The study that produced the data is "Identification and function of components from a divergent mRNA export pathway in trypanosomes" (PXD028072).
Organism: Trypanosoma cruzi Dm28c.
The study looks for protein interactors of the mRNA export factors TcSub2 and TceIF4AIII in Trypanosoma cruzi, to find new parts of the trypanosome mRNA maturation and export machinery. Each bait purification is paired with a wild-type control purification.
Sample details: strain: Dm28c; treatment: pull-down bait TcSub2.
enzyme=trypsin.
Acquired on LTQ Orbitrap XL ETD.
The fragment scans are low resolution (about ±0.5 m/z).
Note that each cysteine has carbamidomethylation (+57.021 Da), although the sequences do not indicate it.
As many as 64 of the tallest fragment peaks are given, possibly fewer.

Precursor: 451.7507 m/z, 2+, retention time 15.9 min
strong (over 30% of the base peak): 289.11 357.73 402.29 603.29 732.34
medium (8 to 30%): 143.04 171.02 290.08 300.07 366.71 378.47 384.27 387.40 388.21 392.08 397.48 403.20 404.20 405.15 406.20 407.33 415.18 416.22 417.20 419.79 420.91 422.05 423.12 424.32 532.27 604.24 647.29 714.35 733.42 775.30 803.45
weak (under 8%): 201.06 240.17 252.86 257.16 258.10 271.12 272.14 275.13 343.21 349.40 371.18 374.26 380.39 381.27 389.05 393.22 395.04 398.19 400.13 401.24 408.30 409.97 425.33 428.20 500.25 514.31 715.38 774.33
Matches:
#1 VAEAEKQK - 99%
Molecular formula: C38H67N11O14 | Monoisotopic mass: 901.4869 Da | Precursor mass error: -0.1 ppm | Share of listed intensity explained: 49% | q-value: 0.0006 | Organism: Trypanosoma cruzi | Neutral mass: 901.487 Da
Explained peaks:
275.13	y(2)
403.20	y(3)
532.27	y(4)
603.29	y(5)
732.34	y(6)
366.71	y(6) 2+
803.45	y(7)
402.29	y(7) 2+
171.02	b(2)
300.07	b(3)
371.18	b(4)
500.25	b(5)
257.16	y(2)-H2O
514.31	y(4)-H2O
714.35	y(6)-H2O
357.73	y(6)-H2O 2+
143.04	a(2)
404.20	y(3) isotope
733.42	y(6) isotope